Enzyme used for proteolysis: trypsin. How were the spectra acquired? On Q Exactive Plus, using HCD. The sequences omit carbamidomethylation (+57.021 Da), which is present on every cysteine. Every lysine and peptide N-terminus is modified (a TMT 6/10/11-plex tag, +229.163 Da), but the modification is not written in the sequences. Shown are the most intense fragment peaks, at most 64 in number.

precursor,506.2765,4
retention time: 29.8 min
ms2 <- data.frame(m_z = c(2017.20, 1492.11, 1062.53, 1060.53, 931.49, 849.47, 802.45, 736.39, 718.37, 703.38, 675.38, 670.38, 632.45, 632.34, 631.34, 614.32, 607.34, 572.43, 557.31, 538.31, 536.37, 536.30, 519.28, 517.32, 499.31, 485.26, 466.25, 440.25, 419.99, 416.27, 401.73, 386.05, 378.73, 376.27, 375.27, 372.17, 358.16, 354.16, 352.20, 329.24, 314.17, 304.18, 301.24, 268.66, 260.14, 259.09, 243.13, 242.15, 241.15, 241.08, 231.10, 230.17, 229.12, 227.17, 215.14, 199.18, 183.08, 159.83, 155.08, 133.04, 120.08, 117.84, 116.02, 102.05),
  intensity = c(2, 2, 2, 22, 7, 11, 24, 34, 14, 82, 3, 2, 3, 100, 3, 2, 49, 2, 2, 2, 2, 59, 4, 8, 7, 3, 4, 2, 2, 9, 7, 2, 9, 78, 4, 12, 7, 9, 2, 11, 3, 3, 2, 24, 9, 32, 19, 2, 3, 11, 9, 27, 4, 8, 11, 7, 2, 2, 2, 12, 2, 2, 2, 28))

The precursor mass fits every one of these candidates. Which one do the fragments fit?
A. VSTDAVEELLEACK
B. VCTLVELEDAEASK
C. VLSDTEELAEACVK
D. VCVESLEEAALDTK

Choose A, VSTDAVEELLEACK. Matches (b and y ions) = 15 for A, 3 for B, 2 for C and 2 for D.

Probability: 0.99
Peak assignments: 376.27 (y1), 536.30 (y2), 268.66 (y2²⁺), 607.34 (y3), 304.18 (y3²⁺), 736.39 (y4), 849.47 (y5), 329.24 (b1), 416.27 (b2), 517.32 (b3), 632.34 (b4), 703.38 (b5), 802.45 (b6), 931.49 (b7), 1060.53 (b8), 519.28 (y2-NH3), 260.14 (y2-NH3²⁺), 718.37 (y4-H2O), 499.31 (b3-H2O), 301.24 (a1), 675.38 (a5), 199.18 (int. LL-CO), 215.14 (int. EL-CO), 227.17 (int. LL), 229.12 (int. VE), 231.10 (int. EE-CO), 241.08 (int. EE-H2O), 243.13 (int. EL), 259.09 (int. EE), 314.17 (int. LEA), 354.16 (int. EEL-H2O), 358.16 (int. VEE), 372.17 (int. EEL), 485.26 (int. EELL), 102.05 (E immonium), 133.04 (C(cam) immonium), 230.17 (intact tag)